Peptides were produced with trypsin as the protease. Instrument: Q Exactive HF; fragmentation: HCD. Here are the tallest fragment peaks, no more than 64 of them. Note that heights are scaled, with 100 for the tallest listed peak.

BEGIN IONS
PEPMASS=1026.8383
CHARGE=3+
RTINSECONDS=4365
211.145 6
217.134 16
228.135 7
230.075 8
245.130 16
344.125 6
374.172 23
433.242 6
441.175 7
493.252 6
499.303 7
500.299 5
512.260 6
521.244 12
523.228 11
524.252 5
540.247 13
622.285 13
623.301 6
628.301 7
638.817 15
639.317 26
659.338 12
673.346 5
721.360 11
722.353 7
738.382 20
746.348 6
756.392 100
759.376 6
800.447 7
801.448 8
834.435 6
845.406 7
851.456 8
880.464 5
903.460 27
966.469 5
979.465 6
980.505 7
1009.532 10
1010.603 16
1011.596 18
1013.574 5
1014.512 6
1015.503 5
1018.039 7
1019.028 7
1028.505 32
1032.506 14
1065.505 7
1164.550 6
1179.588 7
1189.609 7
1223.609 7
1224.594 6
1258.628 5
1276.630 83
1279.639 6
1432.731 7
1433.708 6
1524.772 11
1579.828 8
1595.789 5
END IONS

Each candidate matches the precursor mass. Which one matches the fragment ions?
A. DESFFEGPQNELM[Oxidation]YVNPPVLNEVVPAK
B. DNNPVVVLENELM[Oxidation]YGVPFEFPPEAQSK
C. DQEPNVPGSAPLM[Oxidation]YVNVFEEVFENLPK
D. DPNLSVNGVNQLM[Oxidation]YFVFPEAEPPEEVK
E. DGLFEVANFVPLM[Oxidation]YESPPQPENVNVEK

DNNPVVVLENELM[Oxidation]YGVPFEFPPEAQSK, candidate B. Series b and y, matched ions: 0 for A, 19 for B, 0 for C, 3 for D and 1 for E.

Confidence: 99%
Peaks accounted for: 217.13 = int PF-CO, 230.08 = b2, 245.13 = int PF, 344.13 = b3, 374.17 = int PFE, 433.24 = y4, 441.18 = b4, 521.24 = int PFEF, 523.23 = b5-NH3, 540.25 = b5, 622.29 = b6-NH3, 638.82 = y11^2, 639.32 = b6, 659.34 = y6, 721.36 = b7-NH3, 738.38 = b7, 756.39 = y7, 834.44 = b8-NH3, 851.46 = b8, 903.46 = y8, 980.51 = b9, 1014.51 = y9-H2O, 1032.51 = y9, 1179.59 = y10, 1223.61 = b11, 1258.63 = y11-H2O, 1276.63 = y11, 1432.73 = y13, 1595.79 = y14